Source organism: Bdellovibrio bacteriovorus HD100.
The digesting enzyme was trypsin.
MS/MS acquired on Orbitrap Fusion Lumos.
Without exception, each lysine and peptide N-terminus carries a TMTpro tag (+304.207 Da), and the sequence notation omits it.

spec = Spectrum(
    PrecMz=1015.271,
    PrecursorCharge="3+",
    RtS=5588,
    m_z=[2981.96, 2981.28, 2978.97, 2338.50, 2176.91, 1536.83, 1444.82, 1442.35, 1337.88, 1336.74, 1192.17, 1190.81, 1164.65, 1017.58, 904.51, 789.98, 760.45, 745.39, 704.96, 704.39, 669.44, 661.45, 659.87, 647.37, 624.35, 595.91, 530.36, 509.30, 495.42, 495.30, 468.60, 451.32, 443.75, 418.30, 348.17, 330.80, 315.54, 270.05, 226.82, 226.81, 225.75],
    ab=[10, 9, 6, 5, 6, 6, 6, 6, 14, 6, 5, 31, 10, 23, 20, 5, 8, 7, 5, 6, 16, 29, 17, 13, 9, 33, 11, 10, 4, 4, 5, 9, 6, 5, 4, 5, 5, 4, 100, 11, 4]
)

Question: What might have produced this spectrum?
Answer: INDLSGLFTAAEVAFPKPLK
P(correct): 99%
Runners-up: -

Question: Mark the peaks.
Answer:
b1	418.30
y1	451.32
internal PK	530.36
y5++	595.91
b3	647.37
y3	661.45
y6++	669.44
y7++	704.96
b4	760.45
b6	904.51
b7	1017.58
b8	1164.65
y5	1190.81
b17++	1192.17
b10	1336.74
y6	1337.88
b12	1536.83

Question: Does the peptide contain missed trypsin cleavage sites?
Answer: Count: 0.

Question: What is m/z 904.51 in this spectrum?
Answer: m/z 904.51 = b6; the first 6 residues (INDLSG), charge 1+.

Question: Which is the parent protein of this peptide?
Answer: Uncharacterized RNA methyltransferase Bd2056 (Bd2056, Q6MLF5), residues 42 to 61.